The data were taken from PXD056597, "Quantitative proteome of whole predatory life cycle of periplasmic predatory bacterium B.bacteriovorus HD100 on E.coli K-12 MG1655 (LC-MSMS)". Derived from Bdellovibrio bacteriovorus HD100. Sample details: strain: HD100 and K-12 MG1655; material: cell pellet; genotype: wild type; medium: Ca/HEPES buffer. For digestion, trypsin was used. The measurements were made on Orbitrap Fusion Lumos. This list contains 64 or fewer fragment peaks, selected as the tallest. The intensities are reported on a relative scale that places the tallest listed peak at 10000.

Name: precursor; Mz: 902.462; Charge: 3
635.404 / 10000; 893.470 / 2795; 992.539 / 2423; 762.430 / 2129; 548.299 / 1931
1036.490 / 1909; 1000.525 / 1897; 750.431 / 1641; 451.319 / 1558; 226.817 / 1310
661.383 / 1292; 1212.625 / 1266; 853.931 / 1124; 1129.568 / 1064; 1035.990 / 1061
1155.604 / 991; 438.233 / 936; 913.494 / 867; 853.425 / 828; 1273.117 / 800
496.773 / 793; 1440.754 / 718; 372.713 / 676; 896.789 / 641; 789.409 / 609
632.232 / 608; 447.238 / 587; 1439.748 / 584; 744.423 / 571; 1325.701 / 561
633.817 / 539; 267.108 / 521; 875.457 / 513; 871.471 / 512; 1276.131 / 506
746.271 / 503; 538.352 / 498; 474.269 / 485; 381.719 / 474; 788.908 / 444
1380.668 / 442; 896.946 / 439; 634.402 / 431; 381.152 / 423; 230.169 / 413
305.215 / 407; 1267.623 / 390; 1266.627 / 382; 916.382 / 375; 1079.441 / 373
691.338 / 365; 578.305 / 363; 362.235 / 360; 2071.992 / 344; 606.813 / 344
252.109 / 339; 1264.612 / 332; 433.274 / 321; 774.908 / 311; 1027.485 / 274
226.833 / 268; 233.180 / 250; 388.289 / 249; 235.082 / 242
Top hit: (+304.21)-GADITMVYGINHESYDPSK(+304.21), likely; (+304.21)-GADLTMVYGINHESYDPSK(+304.21), long shot
I/L variants: identical fragment masses.
Observed mass: 2704.364 Da
Identified fragments for the leading candidate: 635.404 y3, 893.470 b6, 992.539 b7, 762.430 b5, 548.299 b3, 1036.490 b16^2 M+1, 1000.525 y6, 750.431 y4, 451.319 y1, 661.383 b4, 1212.625 b9, 853.931 b13^2 M+1, 1129.568 y7, 1035.990 b16^2, 1155.604 b8, 913.494 y5, 853.425 b13^2, 1440.754 b11 M+1, 896.789 prec-NH3^3, 789.409 b12^2 M+1, 1439.748 b11, 744.423 b5-H2O, 1325.701 b10, 633.817 y8^2, 267.108 internal-HE, 875.457 b6-H2O, 538.352 y2, 788.908 b12^2, 1380.668 y9, 896.946 b14^2, 381.152 internal-NHE, 305.215 intact tag, 1267.623 y8 M+1, 1266.627 y8, 362.235 b1, 252.109 internal-NH, 433.274 b2, 1027.485 b16-NH3^2